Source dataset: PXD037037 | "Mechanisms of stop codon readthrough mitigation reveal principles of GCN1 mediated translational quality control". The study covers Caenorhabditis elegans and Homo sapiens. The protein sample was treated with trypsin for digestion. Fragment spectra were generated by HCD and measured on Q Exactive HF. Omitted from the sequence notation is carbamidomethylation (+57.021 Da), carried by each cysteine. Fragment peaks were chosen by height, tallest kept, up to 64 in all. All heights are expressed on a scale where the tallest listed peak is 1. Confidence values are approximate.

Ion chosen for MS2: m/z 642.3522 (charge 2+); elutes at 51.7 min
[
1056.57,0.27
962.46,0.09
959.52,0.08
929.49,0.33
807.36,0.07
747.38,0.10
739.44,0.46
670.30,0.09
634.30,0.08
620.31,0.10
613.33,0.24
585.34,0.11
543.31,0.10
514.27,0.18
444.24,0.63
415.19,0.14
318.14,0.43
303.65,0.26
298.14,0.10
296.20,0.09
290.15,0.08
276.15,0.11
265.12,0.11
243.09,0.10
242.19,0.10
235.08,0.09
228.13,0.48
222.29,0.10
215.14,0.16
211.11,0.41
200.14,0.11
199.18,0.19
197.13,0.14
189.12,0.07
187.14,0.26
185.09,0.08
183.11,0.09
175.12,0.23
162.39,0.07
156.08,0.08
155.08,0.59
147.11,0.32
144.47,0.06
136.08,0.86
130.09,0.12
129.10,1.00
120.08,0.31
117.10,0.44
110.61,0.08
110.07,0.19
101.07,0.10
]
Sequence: VQPGYPVVPAEK (secure)
Calculated monoisotopic mass: 1282.6921 Da | Error: -1.8 ppm | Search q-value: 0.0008 | Protein match: A-kinase anchor protein 1, mitochondrial (AKAP1, Q92667) | Observed mass: 1282.690 Da | Stretches of unproven order: V1-Q2, G4-Y5, P6-V7, P9-A10
Fragment assignments:
m/z 101.07: imm. Q
m/z 129.10: y1-H2O
m/z 130.09: y1-NH3
m/z 136.08: imm. Y
m/z 147.11: y1
m/z 200.14: a2
m/z 211.11: b2-NH3
m/z 228.13: b2
m/z 276.15: y2
m/z 296.20: internal-PVV
m/z 298.14: internal-PAE
m/z 318.14: internal-PGY
m/z 444.24: y4
m/z 514.27: internal-PGYPV
m/z 543.31: y5
m/z 613.33: internal-PGYPVV
m/z 739.44: y7
m/z 959.52: y9
m/z 1056.57: y10